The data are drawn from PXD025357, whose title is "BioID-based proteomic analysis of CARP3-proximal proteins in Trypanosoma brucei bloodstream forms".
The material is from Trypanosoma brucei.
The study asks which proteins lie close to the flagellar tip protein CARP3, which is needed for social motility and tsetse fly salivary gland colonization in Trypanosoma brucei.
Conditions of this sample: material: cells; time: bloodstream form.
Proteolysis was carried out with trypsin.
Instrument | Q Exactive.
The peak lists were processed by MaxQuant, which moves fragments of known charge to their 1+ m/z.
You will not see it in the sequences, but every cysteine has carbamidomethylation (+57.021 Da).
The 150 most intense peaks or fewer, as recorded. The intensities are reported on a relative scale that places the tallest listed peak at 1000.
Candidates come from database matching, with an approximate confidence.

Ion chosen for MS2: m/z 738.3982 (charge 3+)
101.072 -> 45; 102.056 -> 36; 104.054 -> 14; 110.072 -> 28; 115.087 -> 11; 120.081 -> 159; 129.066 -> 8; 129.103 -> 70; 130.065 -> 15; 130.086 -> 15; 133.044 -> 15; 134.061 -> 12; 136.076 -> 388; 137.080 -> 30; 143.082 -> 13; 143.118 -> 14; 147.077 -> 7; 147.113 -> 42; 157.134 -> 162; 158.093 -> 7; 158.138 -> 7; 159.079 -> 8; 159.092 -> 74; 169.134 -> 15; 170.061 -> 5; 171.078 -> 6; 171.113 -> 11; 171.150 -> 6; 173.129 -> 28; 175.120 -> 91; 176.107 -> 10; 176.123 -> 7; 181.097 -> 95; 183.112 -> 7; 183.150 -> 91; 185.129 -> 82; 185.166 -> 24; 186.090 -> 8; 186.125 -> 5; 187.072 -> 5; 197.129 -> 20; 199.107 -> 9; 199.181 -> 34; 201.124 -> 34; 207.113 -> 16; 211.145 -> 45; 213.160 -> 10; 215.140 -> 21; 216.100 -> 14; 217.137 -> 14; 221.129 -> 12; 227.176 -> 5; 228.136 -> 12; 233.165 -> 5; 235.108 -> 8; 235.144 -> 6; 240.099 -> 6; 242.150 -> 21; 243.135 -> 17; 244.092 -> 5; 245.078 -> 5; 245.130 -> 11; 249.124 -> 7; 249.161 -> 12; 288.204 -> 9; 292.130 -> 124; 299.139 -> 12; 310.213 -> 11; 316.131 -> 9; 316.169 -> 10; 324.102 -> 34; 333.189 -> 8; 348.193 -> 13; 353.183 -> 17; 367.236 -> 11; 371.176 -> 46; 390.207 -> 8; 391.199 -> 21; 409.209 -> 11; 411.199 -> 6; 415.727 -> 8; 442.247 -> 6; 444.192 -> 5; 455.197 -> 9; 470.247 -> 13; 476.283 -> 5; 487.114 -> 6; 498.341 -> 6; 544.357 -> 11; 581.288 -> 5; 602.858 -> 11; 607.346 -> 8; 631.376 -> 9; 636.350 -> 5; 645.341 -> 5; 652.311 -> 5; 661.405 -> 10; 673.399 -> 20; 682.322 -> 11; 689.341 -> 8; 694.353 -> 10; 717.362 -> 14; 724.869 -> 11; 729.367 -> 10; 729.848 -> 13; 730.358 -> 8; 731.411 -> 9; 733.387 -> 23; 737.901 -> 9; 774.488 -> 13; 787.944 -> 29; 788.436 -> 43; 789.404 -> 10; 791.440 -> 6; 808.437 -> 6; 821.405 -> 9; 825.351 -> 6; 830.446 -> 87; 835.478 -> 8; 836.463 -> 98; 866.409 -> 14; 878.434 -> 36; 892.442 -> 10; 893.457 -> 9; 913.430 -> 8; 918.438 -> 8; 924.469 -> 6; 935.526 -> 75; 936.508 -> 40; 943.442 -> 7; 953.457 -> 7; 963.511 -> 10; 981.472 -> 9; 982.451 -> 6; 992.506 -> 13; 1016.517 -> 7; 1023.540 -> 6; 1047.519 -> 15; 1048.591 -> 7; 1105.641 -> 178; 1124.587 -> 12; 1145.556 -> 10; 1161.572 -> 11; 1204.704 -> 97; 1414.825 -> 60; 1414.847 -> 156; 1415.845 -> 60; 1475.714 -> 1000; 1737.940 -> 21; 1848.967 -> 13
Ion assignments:
175.120 → y1
544.357 → y4
673.399 → y5
836.463 → y6
935.526 → y7
1105.641 → y9
1204.704 → y10
602.858 → y10^2+
1414.847 → y12
787.944 → y13^2+
1737.940 → y14
185.129 → b2
348.193 → b3
158.093 → y1-NH3
1848.967 → y15-NH3
157.134 → a2
310.213 → internal-PIV
367.236 → internal-PIVG
371.176 → internal-CPI
455.197 → internal-YQY
470.247 → internal-CPIV
101.072 → imm. Q
102.056 → imm. E
133.044 → imm. C(cam)
136.076 → imm. Y
137.080 → imm. Y iso1
158.138 → a2 iso1
176.123 → y1 iso1
1415.845 → y12 iso1
Shortlist:
1. AIYQYCPIVGIVYEQLKR 99%
Precursor error: +0.6 ppm; Share of listed intensity explained: 36%; Bond coverage: 12 of 17; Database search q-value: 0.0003; Protein: Endosomal trafficking protein RME-8, putative (Tb06.2N9.230, Q584Z0); Position in protein: 1234-1251; Observed mass: 2212.173 Da